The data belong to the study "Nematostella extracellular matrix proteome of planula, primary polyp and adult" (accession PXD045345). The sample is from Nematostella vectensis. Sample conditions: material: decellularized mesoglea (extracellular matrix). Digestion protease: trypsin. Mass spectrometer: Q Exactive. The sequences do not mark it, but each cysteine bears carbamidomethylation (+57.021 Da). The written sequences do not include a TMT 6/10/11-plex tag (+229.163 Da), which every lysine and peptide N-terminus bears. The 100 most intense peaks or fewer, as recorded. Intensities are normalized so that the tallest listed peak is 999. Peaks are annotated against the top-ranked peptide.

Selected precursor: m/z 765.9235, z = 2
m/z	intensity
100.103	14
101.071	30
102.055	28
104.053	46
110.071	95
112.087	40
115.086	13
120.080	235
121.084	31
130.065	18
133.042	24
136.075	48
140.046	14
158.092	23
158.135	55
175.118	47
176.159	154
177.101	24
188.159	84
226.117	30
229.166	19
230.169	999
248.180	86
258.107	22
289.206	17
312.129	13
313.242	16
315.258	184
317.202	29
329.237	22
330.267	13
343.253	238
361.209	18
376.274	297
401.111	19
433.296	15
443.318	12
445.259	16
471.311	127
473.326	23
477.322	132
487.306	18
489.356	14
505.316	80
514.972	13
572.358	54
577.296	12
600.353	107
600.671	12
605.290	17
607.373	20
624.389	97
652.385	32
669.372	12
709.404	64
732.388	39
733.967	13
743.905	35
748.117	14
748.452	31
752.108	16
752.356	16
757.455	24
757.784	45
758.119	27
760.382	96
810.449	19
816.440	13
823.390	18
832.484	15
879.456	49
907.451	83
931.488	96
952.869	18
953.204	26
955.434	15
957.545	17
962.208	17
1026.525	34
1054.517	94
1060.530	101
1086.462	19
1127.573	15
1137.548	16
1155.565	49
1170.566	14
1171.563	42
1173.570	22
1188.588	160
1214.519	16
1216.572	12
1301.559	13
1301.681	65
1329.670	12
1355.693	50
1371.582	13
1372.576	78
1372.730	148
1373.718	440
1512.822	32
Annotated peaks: 230.169 intact tag, 376.274 y_1, 343.253 b_1, 120.080 F immonium, 315.258 a_1, 1188.588 y_7, 477.322 y_2, 471.311 b_2, 600.353 b_3, 1060.530 y_6, 624.389 y_3, 931.488 y_5, 760.382 b_4, 1054.517 b_6, 907.451 b_5, 572.358 a_3, 1155.565 b_7, 879.456 a_5, 1171.563 y_7-NH3, 732.388 a_4, 1026.525 a_6, 121.084 F immonium M+1, 101.071 Q immonium, 102.055 E immonium, 133.042 C(cam) immonium, 1137.548 b_7-H2O, 1127.573 a_7, 1170.566 y_7-H2O, 443.318 a_2
Proposed peptide: IQECFFTK - 99%
PTMs: only the fixed ones | Molecular formula: C65[13C]8H113N13[15N]2O18S | Precursor error: +0.4 ppm | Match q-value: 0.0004 | Protein: CTHRC1 C-terminal domain-containing protein (NEMVEDRAFT_v1g121086, A7SJZ6) | Species: Nematostella vectensis | Neutral mass: 1529.832 Da | Order not shown by the fragments: none